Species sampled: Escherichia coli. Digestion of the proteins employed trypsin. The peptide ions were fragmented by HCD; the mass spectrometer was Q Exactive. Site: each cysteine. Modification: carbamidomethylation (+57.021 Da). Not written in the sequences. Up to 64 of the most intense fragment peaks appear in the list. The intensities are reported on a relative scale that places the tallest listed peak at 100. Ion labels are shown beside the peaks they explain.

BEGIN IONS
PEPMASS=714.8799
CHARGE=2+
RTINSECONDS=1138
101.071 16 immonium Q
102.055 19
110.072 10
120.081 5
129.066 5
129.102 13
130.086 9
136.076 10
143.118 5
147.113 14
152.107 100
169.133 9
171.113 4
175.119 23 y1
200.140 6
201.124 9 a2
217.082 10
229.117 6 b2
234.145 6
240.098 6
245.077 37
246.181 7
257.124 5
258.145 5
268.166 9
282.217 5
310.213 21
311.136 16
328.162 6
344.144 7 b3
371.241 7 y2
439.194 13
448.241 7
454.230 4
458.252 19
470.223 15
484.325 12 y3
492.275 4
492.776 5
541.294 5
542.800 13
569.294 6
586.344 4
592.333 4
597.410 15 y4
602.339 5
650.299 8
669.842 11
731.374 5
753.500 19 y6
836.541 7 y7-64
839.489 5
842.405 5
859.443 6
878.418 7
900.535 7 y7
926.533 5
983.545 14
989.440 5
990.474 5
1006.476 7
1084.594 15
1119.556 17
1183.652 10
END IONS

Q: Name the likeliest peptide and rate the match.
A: IDDGQM(ox)GVILK(cr)R
ID confidence: very high

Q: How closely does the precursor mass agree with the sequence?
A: theoretical_mz=714.8794; error=+0.7 ppm.

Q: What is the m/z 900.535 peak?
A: The signal at m/z 900.535 corresponds to y7, namely the last 7 residues (MGVILKR), charge 1+.